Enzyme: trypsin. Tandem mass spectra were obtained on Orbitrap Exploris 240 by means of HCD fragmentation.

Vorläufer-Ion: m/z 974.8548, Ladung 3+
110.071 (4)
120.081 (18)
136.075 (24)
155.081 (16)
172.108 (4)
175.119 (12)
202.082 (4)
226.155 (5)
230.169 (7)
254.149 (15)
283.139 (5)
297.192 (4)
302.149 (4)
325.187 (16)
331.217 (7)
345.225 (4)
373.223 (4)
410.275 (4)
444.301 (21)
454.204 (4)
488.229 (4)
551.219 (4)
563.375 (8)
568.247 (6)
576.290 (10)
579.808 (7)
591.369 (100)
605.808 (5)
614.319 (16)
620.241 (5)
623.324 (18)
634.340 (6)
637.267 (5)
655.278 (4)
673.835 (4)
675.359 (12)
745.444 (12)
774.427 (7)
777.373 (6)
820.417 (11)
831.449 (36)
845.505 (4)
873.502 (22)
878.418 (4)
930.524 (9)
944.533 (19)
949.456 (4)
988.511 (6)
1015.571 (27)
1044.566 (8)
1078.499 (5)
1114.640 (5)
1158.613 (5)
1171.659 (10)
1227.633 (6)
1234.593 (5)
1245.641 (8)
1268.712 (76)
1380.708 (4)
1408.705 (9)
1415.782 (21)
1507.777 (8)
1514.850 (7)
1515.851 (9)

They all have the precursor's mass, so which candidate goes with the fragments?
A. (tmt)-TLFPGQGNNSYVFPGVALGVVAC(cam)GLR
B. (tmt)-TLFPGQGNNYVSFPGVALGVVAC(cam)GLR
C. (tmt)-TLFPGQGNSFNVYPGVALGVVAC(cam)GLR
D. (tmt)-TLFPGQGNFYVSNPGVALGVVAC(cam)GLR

A, which is (tmt)-TLFPGQGNNSYVFPGVALGVVAC(cam)GLR. b and y ions matched: 24 for A, 21 for B, 18 for C and 18 for D.

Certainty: very strong
Identified fragments: 591.369 is b3 | 1268.712 is y13 | 831.449 is y8 | 1015.571 is y10 | 136.075 is imm Y | 873.502 is b6 | 444.301 is b2 | 1415.782 is y14 | 944.533 is y9 | 120.081 is imm F | 325.187 is internal PGVA | 155.081 is internal PG | 254.149 is internal PGV | 175.119 is y1 | 675.359 is y6 | 745.444 is b5 | 1171.659 is y12 | 576.290 is y5 | 930.524 is b7 | 1515.851 is y15 M+1 | 1408.705 is b11 | 563.375 is a3 | 1044.566 is b8 | 1245.641 is b10 | 1507.777 is b12 | 774.427 is y7 | 331.217 is b1 | 1514.850 is y15 | 230.169 is whole tag | 1227.633 is b10-H2O | 988.511 is y19-NH3²⁺ | 568.247 is internal PGQGNN | 1158.613 is b9 | 1114.640 is y11 | 283.139 is internal PGQ | 845.505 is a6 | 488.229 is y4-NH3 | 302.149 is internal FPG | 1380.708 is a11 | 454.204 is internal PGQGN | 345.225 is y3 | 202.082 is internal NS